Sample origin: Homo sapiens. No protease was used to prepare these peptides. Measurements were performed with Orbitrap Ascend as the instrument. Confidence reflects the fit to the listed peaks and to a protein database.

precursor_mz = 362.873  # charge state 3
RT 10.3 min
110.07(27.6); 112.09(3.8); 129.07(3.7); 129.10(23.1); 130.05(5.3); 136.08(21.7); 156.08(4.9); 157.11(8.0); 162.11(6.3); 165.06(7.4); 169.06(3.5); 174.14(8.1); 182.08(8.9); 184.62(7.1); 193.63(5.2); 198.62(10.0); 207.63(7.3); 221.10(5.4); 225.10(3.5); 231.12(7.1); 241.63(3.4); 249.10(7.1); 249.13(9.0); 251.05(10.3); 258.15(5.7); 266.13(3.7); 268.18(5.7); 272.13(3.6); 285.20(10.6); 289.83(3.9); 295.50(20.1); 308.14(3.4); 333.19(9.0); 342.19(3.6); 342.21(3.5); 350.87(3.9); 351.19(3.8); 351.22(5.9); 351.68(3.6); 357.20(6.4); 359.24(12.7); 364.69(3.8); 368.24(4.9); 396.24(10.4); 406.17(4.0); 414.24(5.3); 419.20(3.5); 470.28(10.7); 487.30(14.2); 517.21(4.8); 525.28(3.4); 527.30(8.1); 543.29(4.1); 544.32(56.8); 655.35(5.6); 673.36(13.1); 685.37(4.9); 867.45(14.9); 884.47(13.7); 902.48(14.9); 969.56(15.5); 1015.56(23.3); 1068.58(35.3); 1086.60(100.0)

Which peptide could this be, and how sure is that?
* RKEEGQRLA (0.99)

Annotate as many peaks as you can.
1086.60: prec; 544.32: y5; 867.45: b7-NH3; 487.30: y4; 884.47: b7; 673.36: y6; 359.24: y3; 470.28: y4-NH3; 285.20: b2; 396.24: b3-H2O; 198.62: b3-H2O^2; 527.30: y5-NH3; 207.63: b3^2; 357.20: prec-NH3^3; 268.18: b2-NH3; 655.35: y6-H2O; 414.24: b3; 543.29: b4; 112.09: immonium R-NH3; 364.69: b6^2; 342.19: internal GQR; 342.21: y3-NH3

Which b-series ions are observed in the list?
b2, b3, b4, b6 and b7.

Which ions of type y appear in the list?
y3, y4, y5 and y6.

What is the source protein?
Coiled-coil alpha-helical rod protein 1 (CCHCR1, Q8TD31), residues 662 to 670.

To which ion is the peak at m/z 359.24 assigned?
Ion: y3. m/z: 359.24. Corresponds to the last 3 residues (RLA), charge 1+.